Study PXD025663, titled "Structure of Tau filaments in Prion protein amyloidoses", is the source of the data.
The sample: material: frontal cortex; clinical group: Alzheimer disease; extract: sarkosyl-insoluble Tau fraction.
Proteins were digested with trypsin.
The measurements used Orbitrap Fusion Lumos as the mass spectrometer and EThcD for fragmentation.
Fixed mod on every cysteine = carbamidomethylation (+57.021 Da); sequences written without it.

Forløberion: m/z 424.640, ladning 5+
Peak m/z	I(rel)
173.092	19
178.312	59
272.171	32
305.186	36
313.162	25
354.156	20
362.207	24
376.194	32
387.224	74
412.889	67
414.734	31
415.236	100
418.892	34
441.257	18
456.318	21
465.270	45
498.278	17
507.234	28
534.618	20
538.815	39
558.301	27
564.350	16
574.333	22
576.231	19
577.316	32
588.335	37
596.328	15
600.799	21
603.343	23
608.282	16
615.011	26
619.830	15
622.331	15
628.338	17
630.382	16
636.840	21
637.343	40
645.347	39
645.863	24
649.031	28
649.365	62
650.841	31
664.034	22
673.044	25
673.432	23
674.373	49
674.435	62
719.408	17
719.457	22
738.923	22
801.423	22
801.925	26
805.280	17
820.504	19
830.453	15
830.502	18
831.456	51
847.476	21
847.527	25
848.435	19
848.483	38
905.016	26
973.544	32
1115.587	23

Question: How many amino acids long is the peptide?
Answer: 20 residues long.

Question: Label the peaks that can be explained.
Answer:
z6 719.46
z7 820.50
z10²⁺ 538.82
z11²⁺ 596.33
z12²⁺ 645.86
z13²⁺ 674.37
z17³⁺ 603.34
z18³⁺ 649.03
c3 313.16
c4 441.26
c5 498.28
c6 645.35
c7²⁺ 387.22
c9²⁺ 465.27
c11 1115.59
c11²⁺ 558.30
c12²⁺ 622.33
c13²⁺ 650.84
c16²⁺ 801.42
c16³⁺ 534.62
c17³⁺ 577.32
c18³⁺ 615.01
c19³⁺ 664.03
z18³⁺ isotope 649.37
c16²⁺ isotope 801.93

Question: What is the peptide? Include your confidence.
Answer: SAHKGFKGVDAQGTLSKIFK, probability 0.99

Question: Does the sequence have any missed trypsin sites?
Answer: The chain stayed uncut after K4, K7 and K17, which makes 3.

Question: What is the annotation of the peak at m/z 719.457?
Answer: What appears at m/z 719.457 is z6, namely the last 6 residues (LSKIFK), charge 1+.